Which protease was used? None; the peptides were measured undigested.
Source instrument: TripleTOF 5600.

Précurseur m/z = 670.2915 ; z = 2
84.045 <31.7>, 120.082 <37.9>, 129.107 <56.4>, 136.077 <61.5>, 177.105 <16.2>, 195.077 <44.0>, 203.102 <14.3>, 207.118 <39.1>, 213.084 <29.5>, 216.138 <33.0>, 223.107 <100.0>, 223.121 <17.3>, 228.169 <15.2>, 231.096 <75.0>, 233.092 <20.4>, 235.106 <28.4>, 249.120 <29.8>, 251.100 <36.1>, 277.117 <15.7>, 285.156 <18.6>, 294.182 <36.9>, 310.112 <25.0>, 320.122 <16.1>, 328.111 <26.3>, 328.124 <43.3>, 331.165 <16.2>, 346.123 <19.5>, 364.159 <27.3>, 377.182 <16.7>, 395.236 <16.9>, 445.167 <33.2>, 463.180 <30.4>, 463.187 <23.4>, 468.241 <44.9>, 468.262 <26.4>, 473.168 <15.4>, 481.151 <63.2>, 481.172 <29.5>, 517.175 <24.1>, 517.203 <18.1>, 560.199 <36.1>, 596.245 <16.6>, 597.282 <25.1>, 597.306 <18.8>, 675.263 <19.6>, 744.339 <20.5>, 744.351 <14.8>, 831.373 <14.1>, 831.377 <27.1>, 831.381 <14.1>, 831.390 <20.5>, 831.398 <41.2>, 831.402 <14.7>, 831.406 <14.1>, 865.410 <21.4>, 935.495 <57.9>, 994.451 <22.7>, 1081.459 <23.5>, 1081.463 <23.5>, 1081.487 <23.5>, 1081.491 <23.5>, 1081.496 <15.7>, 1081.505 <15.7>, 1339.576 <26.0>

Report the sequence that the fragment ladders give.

For the precursor at m/z 670.2915 in charge state 2+, the neutral mass is 1338.568 Da.

The y series is read from the C-terminus and starts from water plus a proton (19.018):
y2 294.182: +275.164 = a gap that fits F + K (order open)
y4 468.241: +174.059 = a gap that fits A + C, or S + S (order open)
y5 597.282: +129.041 = E
y6 744.351: +147.069 = F
y7 831.390: +87.039 = S
y8 994.451: +163.061 = Y
y9 1081.487: +87.036 = S
Difference between MH+ and the last y ion: 258.09 = a gap consistent with E + E

Putting the steps together: [gap 258.09]SYSFE[gap 174.059][gap 275.164]. This is not a full sequence.

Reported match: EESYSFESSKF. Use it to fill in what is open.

258.09: EE, 258.085 by calculation
174.059: SS, 174.064 by calculation
275.164: KF, 275.163 by calculation
Peptide mass: 1338.562 Da (calculated).

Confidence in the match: 99%
Assigned peaks: 84.05 (immonium E-H2O); 120.08 (immonium F); 136.08 (immonium Y); 231.10 (a2); 294.18 (y2); 328.11 (b3-H2O); 346.12 (b3); 468.24 (y4); 597.28 (y5); 744.35 (y6); 831.39 (y7); 994.45 (y8); 1081.49 (y9)